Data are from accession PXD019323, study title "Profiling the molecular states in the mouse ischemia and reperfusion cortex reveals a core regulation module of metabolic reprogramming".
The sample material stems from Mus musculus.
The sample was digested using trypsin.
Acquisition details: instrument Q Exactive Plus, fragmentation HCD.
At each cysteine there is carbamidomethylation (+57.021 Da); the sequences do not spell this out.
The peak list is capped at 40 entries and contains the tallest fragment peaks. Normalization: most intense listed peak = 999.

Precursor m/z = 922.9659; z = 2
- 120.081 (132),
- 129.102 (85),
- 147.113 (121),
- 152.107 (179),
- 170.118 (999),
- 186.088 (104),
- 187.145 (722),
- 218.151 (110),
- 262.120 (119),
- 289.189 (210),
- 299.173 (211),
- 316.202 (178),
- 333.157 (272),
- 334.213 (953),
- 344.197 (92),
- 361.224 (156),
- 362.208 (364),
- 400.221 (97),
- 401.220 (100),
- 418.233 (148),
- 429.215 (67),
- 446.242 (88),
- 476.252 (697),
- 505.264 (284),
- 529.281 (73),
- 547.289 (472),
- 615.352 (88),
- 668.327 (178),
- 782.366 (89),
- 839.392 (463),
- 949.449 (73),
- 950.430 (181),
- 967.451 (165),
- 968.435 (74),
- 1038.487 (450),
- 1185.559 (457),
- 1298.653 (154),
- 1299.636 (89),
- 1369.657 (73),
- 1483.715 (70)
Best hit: K(+86.04)FNALFAQGNYSEAAK
Probability: 0.90
Modified residues: hydroxyisobutyrylation on K1 | Molecular formula: C84H125N21O26 | Error: +3.7 ppm | Matched intensity: 79% | Bonds covered: 14 of 15 | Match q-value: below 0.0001 | Precursor neutral mass: 1843.917 Da | Order taken from the database: K1-F2
Assigned peaks:
- 120.081 (132) [imm. F],
- 129.102 (85) [y(1)-H2O],
- 147.113 (121) [y(1)],
- 152.107 (179) [?],
- 170.118 (999) [?],
- 186.088 (104) [int. NA],
- 187.145 (722) [a(1)],
- 218.151 (110) [y(2)],
- 262.120 (119) [int. FN],
- 289.189 (210) [y(3)],
- 299.173 (211) [int. NAL],
- 316.202 (178) [?],
- 333.157 (272) [int. FNA],
- 334.213 (953) [a(2)],
- 344.197 (92) [b(2)-H2O],
- 361.224 (156) [?],
- 362.208 (364) [b(2)],
- 400.221 (97) [y(4)-H2O],
- 401.220 (100) [?],
- 418.233 (148) [y(4)],
- 429.215 (67) [?],
- 446.242 (88) [int. FNAL],
- 476.252 (697) [b(3)],
- 505.264 (284) [y(5)],
- 529.281 (73) [b(4)-H2O],
- 547.289 (472) [b(4)],
- 615.352 (88) [?],
- 668.327 (178) [y(6)],
- 782.366 (89) [y(7)],
- 839.392 (463) [y(8)],
- 949.449 (73) [y(9)-H2O],
- 950.430 (181) [y(9)-NH3],
- 967.451 (165) [y(9)],
- 968.435 (74) [?],
- 1038.487 (450) [y(10)],
- 1185.559 (457) [y(11)],
- 1298.653 (154) [y(12)],
- 1299.636 (89) [?],
- 1369.657 (73) [?],
- 1483.715 (70) [y(14)]